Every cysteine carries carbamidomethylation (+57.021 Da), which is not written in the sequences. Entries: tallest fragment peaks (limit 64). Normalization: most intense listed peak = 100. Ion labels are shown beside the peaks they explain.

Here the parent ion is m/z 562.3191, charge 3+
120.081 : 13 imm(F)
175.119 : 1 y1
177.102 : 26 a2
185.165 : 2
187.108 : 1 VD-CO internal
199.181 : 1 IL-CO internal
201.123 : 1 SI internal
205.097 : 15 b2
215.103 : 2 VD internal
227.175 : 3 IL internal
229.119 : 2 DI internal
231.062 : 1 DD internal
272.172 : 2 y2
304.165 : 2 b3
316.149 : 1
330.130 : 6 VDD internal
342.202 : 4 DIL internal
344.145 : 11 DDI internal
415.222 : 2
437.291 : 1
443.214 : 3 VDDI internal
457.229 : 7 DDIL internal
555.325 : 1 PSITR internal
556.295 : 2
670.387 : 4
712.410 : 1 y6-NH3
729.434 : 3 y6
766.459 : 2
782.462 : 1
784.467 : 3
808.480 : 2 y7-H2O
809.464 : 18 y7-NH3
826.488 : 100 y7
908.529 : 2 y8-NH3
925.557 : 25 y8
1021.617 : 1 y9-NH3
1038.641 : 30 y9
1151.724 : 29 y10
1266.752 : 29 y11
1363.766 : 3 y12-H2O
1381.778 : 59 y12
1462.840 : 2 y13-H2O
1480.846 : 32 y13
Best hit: GFVDDILVPSITRPR, 0.99
Modified residues: none
Chemical formula: C76H125N21O22
Precursor mass error: +2.8 ppm
Bonds covered: 10 of 14
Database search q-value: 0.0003
Neutral mass: 1683.935 Da
Residues the ladder does not order: G1-F2, S10-R13

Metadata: Digestion of the proteins employed trypsin. Acquired on Orbitrap Exploris 480.